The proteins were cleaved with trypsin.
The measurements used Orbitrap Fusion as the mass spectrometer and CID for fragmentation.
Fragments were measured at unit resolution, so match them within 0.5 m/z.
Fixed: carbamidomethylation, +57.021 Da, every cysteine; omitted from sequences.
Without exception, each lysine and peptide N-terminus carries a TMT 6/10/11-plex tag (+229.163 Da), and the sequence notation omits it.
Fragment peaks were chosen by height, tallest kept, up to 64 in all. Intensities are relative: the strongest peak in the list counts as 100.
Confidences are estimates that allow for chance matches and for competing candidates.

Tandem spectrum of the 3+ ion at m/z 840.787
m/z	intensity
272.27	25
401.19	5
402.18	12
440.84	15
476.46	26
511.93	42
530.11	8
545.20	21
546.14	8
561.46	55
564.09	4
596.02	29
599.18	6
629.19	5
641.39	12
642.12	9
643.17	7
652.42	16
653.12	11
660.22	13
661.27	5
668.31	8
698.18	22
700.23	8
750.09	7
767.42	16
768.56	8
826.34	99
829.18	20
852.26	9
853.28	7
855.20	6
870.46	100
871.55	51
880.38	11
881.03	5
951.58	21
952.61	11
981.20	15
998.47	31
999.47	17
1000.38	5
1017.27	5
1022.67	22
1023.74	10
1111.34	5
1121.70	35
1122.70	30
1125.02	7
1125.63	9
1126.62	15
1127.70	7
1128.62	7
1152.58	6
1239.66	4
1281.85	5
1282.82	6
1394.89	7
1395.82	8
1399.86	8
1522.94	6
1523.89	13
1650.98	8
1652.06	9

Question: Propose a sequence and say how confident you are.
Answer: NPNLVLAAVCLQQPLDGSEPR (prob. 0.99)

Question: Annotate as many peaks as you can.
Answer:
* 272.27 = y2
* 401.19 = y3
* 440.84 = b6^2
* 476.46 = b7^2
* 511.93 = b8^2
* 545.20 = y5
* 546.14 = y5 iso1
* 561.46 = b9^2
* 564.09 = y10^2
* 641.39 = b10^2
* 660.22 = y6
* 661.27 = y6 iso1
* 668.31 = b4
* 698.18 = b11^2
* 700.23 = y12^2
* 750.09 = y13^2
* 767.42 = b5
* 768.56 = b5 iso1
* 826.34 = b13^2
* 870.46 = y8
* 871.55 = y8 iso1
* 880.38 = b6
* 951.58 = b7
* 952.61 = b7 iso1
* 998.47 = y9
* 999.47 = y9 iso1
* 1017.27 = b17^2
* 1022.67 = b8
* 1023.74 = b8 iso1
* 1121.70 = b9
* 1122.70 = b9 iso1
* 1125.02 = b19^2
* 1126.62 = y10
* 1127.70 = y10 iso1
* 1239.66 = y11
* 1281.85 = b10
* 1394.89 = b11
* 1399.86 = y12
* 1522.94 = b12
* 1650.98 = b13
* 1652.06 = b13 iso1

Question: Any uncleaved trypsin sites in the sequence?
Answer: Zero.

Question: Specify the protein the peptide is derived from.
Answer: Trafficking protein particle complex subunit 8 (PAPYR_5739, A0ABQ8UJE2), residues 148 to 168.

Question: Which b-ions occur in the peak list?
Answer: b4, b5, b6, b7, b8, b9, b10, b11, b12, b13, b17 and b19.

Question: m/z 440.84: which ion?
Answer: m/z 440.84, ion b6^2, the first 6 residues (NPNLVL), charge 2+.